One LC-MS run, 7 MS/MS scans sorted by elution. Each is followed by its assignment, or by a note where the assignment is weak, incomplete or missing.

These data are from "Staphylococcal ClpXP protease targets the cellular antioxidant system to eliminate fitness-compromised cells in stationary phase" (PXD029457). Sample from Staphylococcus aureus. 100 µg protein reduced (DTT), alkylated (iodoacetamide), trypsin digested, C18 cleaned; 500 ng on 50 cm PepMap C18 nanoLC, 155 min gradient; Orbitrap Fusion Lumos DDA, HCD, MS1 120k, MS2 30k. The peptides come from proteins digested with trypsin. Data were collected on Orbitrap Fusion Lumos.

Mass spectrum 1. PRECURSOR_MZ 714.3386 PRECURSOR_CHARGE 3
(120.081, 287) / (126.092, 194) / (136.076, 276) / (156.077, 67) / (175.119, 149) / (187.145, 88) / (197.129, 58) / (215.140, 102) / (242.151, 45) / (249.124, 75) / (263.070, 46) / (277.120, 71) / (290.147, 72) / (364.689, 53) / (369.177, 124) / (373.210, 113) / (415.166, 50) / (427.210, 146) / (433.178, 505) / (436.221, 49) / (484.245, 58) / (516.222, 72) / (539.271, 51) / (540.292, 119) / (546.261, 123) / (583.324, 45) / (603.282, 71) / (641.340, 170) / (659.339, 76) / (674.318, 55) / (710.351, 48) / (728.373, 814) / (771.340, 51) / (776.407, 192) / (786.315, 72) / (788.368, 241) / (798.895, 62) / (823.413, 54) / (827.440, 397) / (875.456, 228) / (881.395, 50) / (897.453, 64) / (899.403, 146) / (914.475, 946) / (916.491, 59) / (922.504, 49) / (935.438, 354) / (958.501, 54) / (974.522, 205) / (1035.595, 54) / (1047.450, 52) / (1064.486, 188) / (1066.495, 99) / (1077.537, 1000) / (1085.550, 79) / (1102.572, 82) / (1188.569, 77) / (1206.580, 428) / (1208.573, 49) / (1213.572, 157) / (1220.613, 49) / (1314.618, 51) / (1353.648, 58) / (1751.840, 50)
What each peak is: y1 +R 175.119; y2 +D 290.147; y3 +H 427.210; y4 +L 540.292; y5 +T 641.340; y6 +S 728.373; y6 2+ 364.689; y7 +V 827.440; y8 +S 914.475; y9 +Y 1077.537; y9 2+ 539.271; y10 +E 1206.580; y11 +F 1353.648; b2 +M[Oxidation]D 263.070; b3 +K[Acetyl] 433.178; b4 +L 546.261; b5 +G 603.282; b6 +A 674.318; b7 +N 788.368; b8 +F 935.438; b9 +E 1064.486; y8-NH3 897.453; y10-H2O 1188.569; b3-CH4SO 369.177; b3-H2O 415.166; b7-NH3 771.340; b9-NH3 1047.450; int(TL-CO) 187.145; int(TL-H2O) 197.129; int(TL) 215.140; int(LGA) 242.151; int(FE-CO) 249.124; int(FE) 277.120; imm. F 120.081; imm. K(ac)-NH3 126.092; imm. Y 136.076
Interpretation: M[Oxidation]DK[Acetyl]LGANFEYSVSTLHDR [0.60]; [Acetyl]-M[Oxidation]DKLGANFEYSVSTLHDR [0.30]
The peaks do not settle the modification site.

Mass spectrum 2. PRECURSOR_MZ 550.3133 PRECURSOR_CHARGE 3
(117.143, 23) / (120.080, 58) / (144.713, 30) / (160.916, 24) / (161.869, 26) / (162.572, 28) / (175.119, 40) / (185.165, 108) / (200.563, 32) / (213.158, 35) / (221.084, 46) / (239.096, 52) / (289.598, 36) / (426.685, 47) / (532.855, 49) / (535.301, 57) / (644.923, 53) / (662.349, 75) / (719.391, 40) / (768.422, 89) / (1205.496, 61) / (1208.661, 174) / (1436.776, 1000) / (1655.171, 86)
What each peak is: y1 +R 175.119; y12 1208.661; y13 2+ +D 662.349; y14 +L 1436.776; y15 2+ +V 768.422; b2 +LV 213.158; a2 185.165
Interpretation: LVLDGIEVVGSLVGTR with a sodium ion in place of a proton (+21.982 Da); the site is not settled [0.40]

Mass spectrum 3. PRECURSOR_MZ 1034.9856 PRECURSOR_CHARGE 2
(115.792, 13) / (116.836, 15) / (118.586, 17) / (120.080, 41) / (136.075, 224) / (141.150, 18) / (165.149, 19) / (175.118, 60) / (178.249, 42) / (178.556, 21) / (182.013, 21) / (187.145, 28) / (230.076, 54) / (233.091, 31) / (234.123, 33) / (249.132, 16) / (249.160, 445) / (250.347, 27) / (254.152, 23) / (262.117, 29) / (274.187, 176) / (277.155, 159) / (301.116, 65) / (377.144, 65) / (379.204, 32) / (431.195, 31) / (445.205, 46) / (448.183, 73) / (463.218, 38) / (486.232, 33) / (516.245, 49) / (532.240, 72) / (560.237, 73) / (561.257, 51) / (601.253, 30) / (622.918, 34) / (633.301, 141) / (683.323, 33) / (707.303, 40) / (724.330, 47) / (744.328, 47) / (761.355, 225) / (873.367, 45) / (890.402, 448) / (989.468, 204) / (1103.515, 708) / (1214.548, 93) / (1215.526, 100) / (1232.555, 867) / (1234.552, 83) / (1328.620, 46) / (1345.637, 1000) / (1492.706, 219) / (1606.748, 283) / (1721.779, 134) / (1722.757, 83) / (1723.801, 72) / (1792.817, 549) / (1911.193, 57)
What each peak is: y1 +R 175.118; y2 +V 274.187; y4 +N[Ammonia-loss]D 486.232; y5 +F 633.301; y6 +Q 761.355; y7 +E 890.402; y8 +V 989.468; y9 +N 1103.515; y10 +E 1232.555; y11 +L 1345.637; y12 +F 1492.706; y13 +N 1606.748; y14 +D 1721.779; y15 +A 1792.817; b2 +YI 277.155; b4 +AD 463.218; b6 +NF 724.330; y6-NH3 744.328; y7-NH3 873.367; y10-H2O 1214.548; y10-NH3 1215.526; y11-NH3 1328.620; b4-H2O 445.205; b5-NH3 560.237; b6-NH3 707.303; a2 249.160; int(DN) 230.076; int(NF-CO) 234.123; int(NF) 262.117; int(ADN) 301.116; int(DNF) 377.144; int(ADNF) 448.183; imm. F 120.080; imm. Y 136.075
Interpretation: YIADNFLENVEQFN[Ammonia-loss]DVR [0.70]

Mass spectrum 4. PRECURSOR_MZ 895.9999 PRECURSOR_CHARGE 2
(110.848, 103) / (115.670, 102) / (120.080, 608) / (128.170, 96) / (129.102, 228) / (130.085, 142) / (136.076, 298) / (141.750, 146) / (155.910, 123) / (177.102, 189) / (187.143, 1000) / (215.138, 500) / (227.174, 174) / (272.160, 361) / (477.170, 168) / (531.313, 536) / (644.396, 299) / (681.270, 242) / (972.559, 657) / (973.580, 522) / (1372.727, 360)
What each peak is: y5 531.313; y6 +I 644.396; y9 +NTI 972.559; b2 +TI 215.138; b3 +G 272.160; y1-H2O 129.102; y1-NH3 130.085; a2 187.143; int(II) 227.174; imm. F 120.080
Interpretation: TIGFDTALNTIIGLVDK [0.90]
PTMs: none
Intensity explained: 66%
Bonds covered: 5 of 16

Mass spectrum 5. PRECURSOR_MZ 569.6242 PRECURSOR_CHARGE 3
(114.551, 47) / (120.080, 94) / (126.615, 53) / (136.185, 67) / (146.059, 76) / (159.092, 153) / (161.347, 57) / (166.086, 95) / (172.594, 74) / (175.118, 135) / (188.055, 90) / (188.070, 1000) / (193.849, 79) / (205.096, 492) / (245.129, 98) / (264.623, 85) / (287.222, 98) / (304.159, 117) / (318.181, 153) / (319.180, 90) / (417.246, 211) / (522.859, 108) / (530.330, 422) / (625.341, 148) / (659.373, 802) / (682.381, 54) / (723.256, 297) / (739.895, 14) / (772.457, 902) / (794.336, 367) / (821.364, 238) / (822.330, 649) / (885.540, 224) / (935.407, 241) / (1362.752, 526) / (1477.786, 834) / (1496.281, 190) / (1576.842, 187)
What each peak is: y1 +R 175.118; y2 +E 304.159; y3 +I 417.246; y4 +I 530.330; y5 +E 659.373; y6 +L 772.457; y7 +L 885.540; y10 2+ +E[Cation:Na]NV 625.341; y11 +L 1362.752; y12 +D 1477.786; b6 723.256; b7 +V 822.330; b8 +L 935.407
Interpretation: DNDLENVLLEIIER with a sodium ion in place of a proton (+21.982 Da); the site is not settled [0.90]

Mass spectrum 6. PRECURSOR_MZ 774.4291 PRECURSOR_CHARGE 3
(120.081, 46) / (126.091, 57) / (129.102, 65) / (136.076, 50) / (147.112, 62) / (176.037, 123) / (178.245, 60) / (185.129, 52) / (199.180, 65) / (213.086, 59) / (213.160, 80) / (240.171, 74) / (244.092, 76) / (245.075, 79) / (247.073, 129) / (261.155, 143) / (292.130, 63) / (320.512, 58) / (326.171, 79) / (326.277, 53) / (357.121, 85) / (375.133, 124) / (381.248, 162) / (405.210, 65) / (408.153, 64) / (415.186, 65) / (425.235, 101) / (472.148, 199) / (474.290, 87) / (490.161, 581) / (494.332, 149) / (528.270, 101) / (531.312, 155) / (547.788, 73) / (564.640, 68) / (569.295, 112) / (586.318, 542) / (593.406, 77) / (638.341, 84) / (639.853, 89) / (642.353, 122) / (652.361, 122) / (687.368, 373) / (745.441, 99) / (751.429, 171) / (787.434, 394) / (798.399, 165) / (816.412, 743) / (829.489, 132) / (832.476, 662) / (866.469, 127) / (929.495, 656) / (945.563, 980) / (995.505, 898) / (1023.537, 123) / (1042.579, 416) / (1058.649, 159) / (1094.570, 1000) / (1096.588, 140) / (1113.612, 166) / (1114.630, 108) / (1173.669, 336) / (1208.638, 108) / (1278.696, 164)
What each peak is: y1 +K 147.112; y2 +N 261.155; y5 +PDL 586.318; y6 +T 687.368; y7 +E 816.412; y8 +L 929.495; y9 +L 1042.579; y10 +A 1113.612; b3 +LPD 326.171; b4 +V 425.235; b6 +LN 652.361; b7 +V 751.429; b8 +D 866.469; b9 +E 995.505; b10 +V 1094.570; b12 +LA 1278.696; y1-H2O 129.102; y5-NH3 569.295; y7-H2O 798.399; y10-NH3 1096.588; int(LA) 185.129; int(PD) 213.086; int(VL) 213.160; int(DE) 245.075
Interpretation: LPDVLNVDEVLALLETPDLNK as its M+1 isotope [0.99]
PTMs: none
Intensity explained: 51%
Bonds covered: 15 of 20

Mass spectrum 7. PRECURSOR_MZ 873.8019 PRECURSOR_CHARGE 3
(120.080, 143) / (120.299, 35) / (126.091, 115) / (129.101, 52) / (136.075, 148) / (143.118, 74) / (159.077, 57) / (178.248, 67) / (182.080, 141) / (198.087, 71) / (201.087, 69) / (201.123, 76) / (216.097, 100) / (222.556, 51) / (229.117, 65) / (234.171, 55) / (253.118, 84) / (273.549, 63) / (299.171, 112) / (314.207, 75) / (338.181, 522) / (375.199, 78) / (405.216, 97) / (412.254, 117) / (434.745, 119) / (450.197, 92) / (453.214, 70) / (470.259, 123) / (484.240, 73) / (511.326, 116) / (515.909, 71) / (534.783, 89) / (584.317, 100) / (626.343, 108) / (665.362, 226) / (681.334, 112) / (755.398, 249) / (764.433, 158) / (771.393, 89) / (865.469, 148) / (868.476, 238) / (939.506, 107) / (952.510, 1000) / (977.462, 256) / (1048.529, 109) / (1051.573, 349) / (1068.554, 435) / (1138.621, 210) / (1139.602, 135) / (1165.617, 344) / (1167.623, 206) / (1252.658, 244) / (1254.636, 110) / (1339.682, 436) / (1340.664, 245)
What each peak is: y2 +YR 338.181; y3 +D 453.214; y5 +IV 665.362; y6 +V 764.433; y7 +T 865.469; y8 +S 952.510; y9 +V 1051.573; y10 +S 1138.621; y11 +N 1252.658; y12 +S 1339.682; b2 +K[Acetyl]Q 299.171; b3 +L 412.254; b4 +V 511.326; b5 +D 626.343; b6 +E 755.398; b7 +I 868.476; b7 2+ 434.745; b8 +A 939.506; b8 2+ 470.259; b9 +E 1068.554; b9 2+ 534.783; b10 +V 1167.623; b10 2+ 584.317; a1 143.118; int(AE) 201.087; int(LS) 201.123; int(EV) 229.117; int(TVI) 314.207; imm. K(ac)-NH3 126.091; imm. Y 136.075
Interpretation: K[Acetyl]QLVDEIAEVLSNSVSTVIVDYR [0.55]; [Acetyl]-KQLVDEIAEVLSNSVSTVIVDYR [0.30]
The peaks do not settle the modification site.